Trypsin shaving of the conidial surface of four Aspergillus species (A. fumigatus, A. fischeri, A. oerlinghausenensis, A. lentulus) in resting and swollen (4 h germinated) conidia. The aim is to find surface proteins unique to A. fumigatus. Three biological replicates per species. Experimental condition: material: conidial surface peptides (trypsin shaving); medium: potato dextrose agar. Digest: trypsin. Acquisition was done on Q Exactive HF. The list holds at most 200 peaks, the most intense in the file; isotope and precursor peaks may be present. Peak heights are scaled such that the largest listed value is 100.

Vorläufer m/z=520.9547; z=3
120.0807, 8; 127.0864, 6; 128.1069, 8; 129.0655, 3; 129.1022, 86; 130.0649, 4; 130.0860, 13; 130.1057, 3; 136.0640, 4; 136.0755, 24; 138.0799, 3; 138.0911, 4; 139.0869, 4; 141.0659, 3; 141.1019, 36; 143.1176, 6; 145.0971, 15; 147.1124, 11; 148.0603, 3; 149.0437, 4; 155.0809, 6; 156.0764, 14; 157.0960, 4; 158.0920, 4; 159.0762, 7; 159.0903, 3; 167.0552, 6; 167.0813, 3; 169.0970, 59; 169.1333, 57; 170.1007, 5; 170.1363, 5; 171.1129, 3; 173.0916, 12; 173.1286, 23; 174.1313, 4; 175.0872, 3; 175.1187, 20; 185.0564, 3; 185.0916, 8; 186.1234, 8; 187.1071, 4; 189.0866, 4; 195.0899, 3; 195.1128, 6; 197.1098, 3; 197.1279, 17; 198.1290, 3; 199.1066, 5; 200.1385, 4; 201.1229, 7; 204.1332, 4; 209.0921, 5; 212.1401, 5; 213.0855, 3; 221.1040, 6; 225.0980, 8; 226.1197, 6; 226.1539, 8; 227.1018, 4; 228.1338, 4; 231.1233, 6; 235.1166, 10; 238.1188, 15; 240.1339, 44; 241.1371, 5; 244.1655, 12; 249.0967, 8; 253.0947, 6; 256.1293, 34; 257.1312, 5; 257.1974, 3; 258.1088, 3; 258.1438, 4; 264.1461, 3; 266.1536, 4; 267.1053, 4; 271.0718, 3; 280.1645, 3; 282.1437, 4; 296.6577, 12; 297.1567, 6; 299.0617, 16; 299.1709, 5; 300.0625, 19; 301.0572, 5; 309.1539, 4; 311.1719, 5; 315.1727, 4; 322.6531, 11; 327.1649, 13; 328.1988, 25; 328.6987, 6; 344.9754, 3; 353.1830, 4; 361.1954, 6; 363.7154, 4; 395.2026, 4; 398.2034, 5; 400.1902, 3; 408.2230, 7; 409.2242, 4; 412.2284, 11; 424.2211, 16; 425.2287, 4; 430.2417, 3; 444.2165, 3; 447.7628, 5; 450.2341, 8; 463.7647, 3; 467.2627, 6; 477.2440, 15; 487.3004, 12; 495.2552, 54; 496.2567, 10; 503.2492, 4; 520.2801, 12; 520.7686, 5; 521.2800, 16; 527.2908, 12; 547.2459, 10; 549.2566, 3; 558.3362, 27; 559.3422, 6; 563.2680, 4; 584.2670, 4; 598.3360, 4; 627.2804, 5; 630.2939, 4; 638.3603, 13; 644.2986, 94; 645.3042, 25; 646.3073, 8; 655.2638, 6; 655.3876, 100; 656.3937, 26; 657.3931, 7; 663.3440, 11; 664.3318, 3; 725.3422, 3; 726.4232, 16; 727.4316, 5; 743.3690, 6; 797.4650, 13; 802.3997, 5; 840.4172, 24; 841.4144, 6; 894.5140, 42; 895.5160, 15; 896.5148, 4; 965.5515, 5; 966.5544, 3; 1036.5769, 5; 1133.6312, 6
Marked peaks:
y1 147.1124
y2 244.1655
y4 487.3004
y5 558.3362
y6 655.3876
y6^2+ 328.1988
y7 726.4232
y7^2+ 363.7154
y8 797.4650
y9 894.5140
y9^2+ 447.7628
y10 965.5515
y11 1036.5769
y12 1133.6312
b2 173.0916
y1-H2O 129.1022
y1-NH3 130.0860
y2-H2O 226.1539
y6-NH3 638.3603
b2-H2O 155.0809
a2 145.0971
internal PAS-H2O 238.1188
internal PAA 240.1339
internal PAS 256.1293
internal AAPA 311.1719
internal ASPA 327.1649
internal PASP 353.1830
internal PAAPA 408.2230
internal PASR 412.2284
internal PASPA 424.2211
internal PASPAA 495.2552
y1-H2O isotope 130.1057
internal PAA isotope 241.1371
internal PAS isotope 257.1312
y6^2+ isotope 328.6987
internal PAAPA isotope 409.2242
internal PASPA isotope 425.2287
internal PASPAA isotope 496.2567
y5 isotope 559.3422
y6 isotope 656.3937
y6 2nd isotope 657.3931
y7 isotope 727.4316
y9 isotope 895.5160
y9 2nd isotope 896.5148
y10 isotope 966.5544
Top hit: ATPASPAAPAAPASRPK, probability 0.99
Modified residues: none; Molecular formula: C68H113N21O21; Monoisotopic mass: 1559.8420 Da; Mass error: +0.2 ppm; Intensity explained: 44%; Bond coverage: 12 of 16; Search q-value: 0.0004; Observed mass: 1559.842 Da; Residues whose order the peaks leave open: A1-T2, P3-S5, S14-R15